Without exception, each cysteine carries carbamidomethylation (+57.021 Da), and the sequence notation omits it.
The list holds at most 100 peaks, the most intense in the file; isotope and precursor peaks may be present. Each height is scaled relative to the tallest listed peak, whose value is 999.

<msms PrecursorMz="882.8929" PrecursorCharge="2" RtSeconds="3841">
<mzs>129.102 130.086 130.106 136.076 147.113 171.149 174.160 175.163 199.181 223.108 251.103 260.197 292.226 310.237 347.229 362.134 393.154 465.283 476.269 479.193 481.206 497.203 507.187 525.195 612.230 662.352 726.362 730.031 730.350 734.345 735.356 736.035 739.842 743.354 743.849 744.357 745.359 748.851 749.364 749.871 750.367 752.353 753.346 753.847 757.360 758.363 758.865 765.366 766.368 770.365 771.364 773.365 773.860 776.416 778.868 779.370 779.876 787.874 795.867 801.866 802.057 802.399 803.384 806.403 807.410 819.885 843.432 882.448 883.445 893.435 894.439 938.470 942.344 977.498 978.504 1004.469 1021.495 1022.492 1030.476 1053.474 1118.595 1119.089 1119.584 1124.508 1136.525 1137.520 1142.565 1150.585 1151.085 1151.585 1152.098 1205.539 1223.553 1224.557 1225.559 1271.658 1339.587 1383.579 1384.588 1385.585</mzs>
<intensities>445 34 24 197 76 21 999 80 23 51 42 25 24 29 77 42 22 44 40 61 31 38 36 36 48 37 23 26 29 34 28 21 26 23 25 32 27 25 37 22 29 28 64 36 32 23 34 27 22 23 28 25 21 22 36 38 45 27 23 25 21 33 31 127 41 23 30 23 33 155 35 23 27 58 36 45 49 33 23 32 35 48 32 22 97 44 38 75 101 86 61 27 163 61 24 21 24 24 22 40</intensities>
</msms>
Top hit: QYSYSDQSGSWESIK
How sure: 99%
Chemical formula: C77H109N19O29
Precursor mass error: +4.2 ppm
Intensity explained: 37%
Protein's organism: Candida albicans
Precursor neutral mass: 1763.771 Da
Order not fixed by the main ion series: Q1-Y4, G9-S10
Fragment ions: 147.113 y1 | 260.197 y2 | 347.229 y3 | 476.269 y4 | 662.352 y5 | 806.403 y7 | 893.435 y8 | 1021.495 y9 | 1136.525 y10 | 1223.553 y11 | 129.102 y1-H2O | 130.086 y1-NH3 | 1004.469 y9-NH3 | 1205.539 y11-H2O | 362.134 b3-NH3 | 525.195 b4-NH3 | 612.230 b5-NH3 | 942.344 b8-NH3 | 136.076 Imm-Y | 130.106 y1-H2O iso1 | 807.410 y7 iso1 | 894.439 y8 iso1 | 1022.492 y9 iso1 | 1137.520 y10 iso1 | 1224.557 y11 iso1 | 1225.559 y11 iso2

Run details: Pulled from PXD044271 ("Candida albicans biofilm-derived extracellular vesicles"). Sample: Candida albicans. enzyme=trypsin. These spectra were measured on Q Exactive HF.